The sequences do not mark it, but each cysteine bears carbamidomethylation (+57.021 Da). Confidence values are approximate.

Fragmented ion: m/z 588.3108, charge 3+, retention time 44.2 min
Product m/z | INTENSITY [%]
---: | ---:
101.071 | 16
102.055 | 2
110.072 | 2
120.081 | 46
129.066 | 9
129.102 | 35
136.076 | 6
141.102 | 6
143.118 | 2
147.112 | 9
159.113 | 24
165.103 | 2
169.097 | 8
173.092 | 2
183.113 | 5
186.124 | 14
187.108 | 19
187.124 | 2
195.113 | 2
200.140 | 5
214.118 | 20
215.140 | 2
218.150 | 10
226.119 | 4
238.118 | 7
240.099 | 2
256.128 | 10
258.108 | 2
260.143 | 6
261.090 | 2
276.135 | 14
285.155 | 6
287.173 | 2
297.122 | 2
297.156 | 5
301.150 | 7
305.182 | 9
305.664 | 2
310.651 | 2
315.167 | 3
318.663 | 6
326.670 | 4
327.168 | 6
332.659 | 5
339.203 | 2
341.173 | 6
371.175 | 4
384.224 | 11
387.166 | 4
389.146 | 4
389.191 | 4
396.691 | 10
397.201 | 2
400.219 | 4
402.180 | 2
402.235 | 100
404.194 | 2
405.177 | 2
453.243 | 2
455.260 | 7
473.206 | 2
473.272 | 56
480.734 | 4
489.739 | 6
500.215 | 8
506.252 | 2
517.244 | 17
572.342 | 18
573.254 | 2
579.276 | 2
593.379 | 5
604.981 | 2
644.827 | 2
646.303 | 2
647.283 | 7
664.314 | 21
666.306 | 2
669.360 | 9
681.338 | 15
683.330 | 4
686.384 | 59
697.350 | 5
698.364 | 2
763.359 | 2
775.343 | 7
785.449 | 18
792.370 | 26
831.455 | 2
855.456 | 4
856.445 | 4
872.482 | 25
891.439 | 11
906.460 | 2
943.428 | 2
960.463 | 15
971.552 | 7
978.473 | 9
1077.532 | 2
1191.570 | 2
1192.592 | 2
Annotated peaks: 147.112 is y1+ +K; 218.150 is y2+ +A; 305.182 is y3+ +S; 402.235 is y4+ +P; 473.272 is y5+ +A; 572.342 is y6+ +V; 686.384 is y7+ +N; 785.449 is y8+ +V; 872.482 is y9+ +S; 971.552 is y10+ +V; 260.143 is b2+ +KM; 517.244 is b4+ +EQ; 664.314 is b5+ +F; 332.659 is b5++; 792.370 is b6+ +Q; 396.691 is b6++; 891.439 is b7+ +V; 978.473 is b8+ +S; 489.739 is b8++; 1077.532 is b9+ +V; 129.102 is y1-H2O+; 200.140 is y2-H2O+; 287.173 is y3-H2O+; 384.224 is y4-H2O+; 455.260 is y5-H2O+; 669.360 is y7-NH3+; 855.456 is y9-NH3+; 371.175 is b3-H2O+; 500.215 is b4-NH3+; 646.303 is b5-H2O+; 647.283 is b5-NH3+; 775.343 is b6-NH3+; 960.463 is b8-H2O+; 480.734 is b8-H2O++; 141.102 is internal AP-CO; 159.113 is internal VS-CO; 169.097 is internal AP; 186.124 is internal VN-CO; 187.108 is internal VS; 214.118 is internal VN; 238.118 is internal APS-H2O; 240.099 is internal EQ-H2O; 256.128 is internal APS; 258.108 is internal EQ; 261.090 is internal ME; 276.135 is internal QF; 285.155 is internal NVA; 297.156 is internal QVS-H2O; 301.150 is internal SVN; 315.167 is internal QVS; 327.168 is internal APSA; 387.166 is internal EQF-H2O; 389.146 is internal MEQ; 400.219 is internal VSVN; 404.194 is internal QFQ; 405.177 is internal EQF; 101.071 is imm(Q); 102.055 is imm(E); 120.081 is imm(F)
Peptide matches: {"KMEQFQVSVNVAPSAK": 0.99}
PTMs: none
Monoisotopic mass: 1761.9084 Da
Mass error: +1.3 ppm
Bond coverage: 13 of 15
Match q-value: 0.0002
Protein match: Inter-alpha-trypsin inhibitor heavy chain 4 (ITIH4, A0ABI7XZM6)
Protein's organism: Felis catus
Residues the ladder does not order: K1-M2, E3-Q4

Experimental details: Organism(s): Felis catus. The digesting enzyme was trypsin. Fragment spectra were generated by HCD and measured on Q Exactive.